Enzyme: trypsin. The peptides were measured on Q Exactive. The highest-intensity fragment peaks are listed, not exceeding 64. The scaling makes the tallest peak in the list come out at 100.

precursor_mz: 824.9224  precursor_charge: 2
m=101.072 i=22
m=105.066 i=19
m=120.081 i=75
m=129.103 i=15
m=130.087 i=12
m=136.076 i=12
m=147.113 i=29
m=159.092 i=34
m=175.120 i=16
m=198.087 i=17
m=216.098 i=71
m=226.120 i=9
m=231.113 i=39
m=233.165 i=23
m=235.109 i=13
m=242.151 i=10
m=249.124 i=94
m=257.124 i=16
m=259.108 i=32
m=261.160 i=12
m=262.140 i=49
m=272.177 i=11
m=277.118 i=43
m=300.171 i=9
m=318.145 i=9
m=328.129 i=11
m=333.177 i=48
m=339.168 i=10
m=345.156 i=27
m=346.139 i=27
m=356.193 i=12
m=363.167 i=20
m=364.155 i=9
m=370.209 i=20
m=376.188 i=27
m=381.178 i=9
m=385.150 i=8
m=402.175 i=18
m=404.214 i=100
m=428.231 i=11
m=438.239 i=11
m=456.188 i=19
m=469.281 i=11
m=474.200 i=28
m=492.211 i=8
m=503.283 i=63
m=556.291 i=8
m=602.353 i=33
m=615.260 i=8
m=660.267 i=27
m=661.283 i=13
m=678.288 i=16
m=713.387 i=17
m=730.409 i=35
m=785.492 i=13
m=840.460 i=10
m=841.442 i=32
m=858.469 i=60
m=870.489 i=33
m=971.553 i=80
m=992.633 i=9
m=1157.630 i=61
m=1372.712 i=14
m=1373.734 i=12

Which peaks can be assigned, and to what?
immonium Q 101.07, immonium F 120.08, y1-H2O 129.10, y1-NH3 130.09, y1 147.11, immonium W 159.09, SQ-H2O internal 198.09, SQ internal 216.10, FS internal 235.11, LQ internal 242.15, a2 249.12, QQ internal 257.12, b2-H2O 259.11, y2 262.14, WL-CO internal 272.18, b2 277.12, WL internal 300.17, y3 333.18, FSQ-H2O internal 345.16, b3-H2O 346.14, QQV internal 356.19, FSQ internal 363.17, LQQ internal 370.21, SQW internal 402.18, y4 404.21, QWL internal 428.23, LQQV internal 469.28, b4-H2O 474.20, b4 492.21, y5 503.28, QWLQ internal 556.29, y6 602.35, b5 678.29, y7-NH3 713.39, y7 730.41, y8-H2O 840.46, y8-NH3 841.44, y8 858.47, y9 971.55, y10 1157.63, y12 1372.71

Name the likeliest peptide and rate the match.
EFSQWLQQVVAADK
Reliability: very high, 99%

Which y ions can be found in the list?
y1, y2, y3, y4, y5, y6, y7, y8, y9, y10 and y12.

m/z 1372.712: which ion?
m/z 1372.712 is due to y12, that is, the last 12 residues (SQWLQQVVAADK), charge 1+.

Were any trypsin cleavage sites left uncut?
No missed cleavages.